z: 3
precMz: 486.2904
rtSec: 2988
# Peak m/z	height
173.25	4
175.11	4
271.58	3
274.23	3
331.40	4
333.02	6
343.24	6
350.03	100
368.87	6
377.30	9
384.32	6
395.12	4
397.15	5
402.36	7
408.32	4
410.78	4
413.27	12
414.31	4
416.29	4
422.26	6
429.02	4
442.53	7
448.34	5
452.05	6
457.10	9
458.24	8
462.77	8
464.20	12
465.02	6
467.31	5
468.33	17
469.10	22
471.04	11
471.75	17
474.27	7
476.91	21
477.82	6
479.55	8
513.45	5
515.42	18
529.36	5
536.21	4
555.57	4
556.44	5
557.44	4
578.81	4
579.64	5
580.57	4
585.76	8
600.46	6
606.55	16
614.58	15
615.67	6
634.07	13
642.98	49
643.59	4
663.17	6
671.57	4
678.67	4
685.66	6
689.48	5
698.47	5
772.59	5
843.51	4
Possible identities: {"TAQRIDSAVIAALK": "secure, 99%"}
Mods: none
Chemical formula: C63H113N19O20
Error: +5.8 ppm
Bonds covered: 6 of 13
Source protein: Uncharacterized protein (BAE27_04570, A0A1E7YP22)
Position in protein: 140-153
Protein's organism: Acidithiobacillus caldus
Measured neutral mass: 1455.849 Da
Order not fixed by the main ion series: T1-A2, Q3-R4, I5-A8, A12-K14
Peak labels: {"642.98": "y(12)(2+)", "515.42": "y(5)", "471.75": "b(9)(2+)", "614.58": "y(6)", "634.07": "y(12)-H2O(2+)", "413.27": "b(8)-H2O(2+)", "457.10": "b(4)", "462.77": "b(9)-H2O(2+)", "402.36": "y(4)", "615.67": "y(6) iso1", "843.51": "b(8)", "331.40": "y(3)", "173.25": "b(2)"}

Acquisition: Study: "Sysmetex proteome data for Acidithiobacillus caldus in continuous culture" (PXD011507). The analysed material came from Acidithiobacillus caldus. Recorded for this sample: strain: DSM 8584; genome: GCF_000175575.2; setting: axenic continuous culture, 38 °C; medium: Mackintosh basal salt medium with 5 mM potassium tetrathionate, pH 2.0. Protein digestion was performed with trypsin. Recorded with CID fragmentation (instrument: LTQ Orbitrap Elite). MS2 resolution: low (0.5 m/z tolerance).